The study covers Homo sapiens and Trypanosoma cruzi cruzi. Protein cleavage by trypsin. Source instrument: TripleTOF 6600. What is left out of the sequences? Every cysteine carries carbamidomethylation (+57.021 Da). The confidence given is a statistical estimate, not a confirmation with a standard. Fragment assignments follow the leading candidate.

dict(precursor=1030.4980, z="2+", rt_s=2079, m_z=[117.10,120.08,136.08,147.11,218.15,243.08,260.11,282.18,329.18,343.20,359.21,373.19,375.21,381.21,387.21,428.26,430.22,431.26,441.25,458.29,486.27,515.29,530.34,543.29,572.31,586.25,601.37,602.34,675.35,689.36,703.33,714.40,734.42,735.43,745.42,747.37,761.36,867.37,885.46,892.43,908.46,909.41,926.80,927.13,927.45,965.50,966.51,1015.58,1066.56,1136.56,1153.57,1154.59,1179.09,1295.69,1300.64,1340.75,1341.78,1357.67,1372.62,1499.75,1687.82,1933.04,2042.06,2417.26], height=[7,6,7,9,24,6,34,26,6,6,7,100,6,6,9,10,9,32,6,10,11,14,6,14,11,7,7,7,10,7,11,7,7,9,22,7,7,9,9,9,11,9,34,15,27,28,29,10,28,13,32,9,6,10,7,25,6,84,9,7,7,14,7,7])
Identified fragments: imm. Y 136.08 | y1 147.11 | y2 218.15 | b2 260.11 | b3 373.19 | int(CLI) 387.21 | y4 431.26 | b4 486.27 | y5 530.34 | b5 543.29 | y6 601.37 | b6 703.33 | y8 745.42 | y18-NH3++ 892.43 | y10 965.50 | y11 1066.56 | y12-NH3 1136.56 | y12 1153.57 | y13 1300.64 | y14 1357.67 | b13 1372.62 | y17 1687.82
Candidate sequences:
  VCLIGCGFSTGYGSAVNVAK | 99%
Mods: only the fixed ones
Molecular formula: C89H142N24O28S2
Calculated mass: 2058.9867 Da
Precursor mass error: -2.5 ppm
Backbone bonds with an ion: 16 of 19
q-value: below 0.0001
Measured neutral mass: 2058.981 Da
Order not fixed by the main ion series: V1-C2, G11-Y12, N17-V18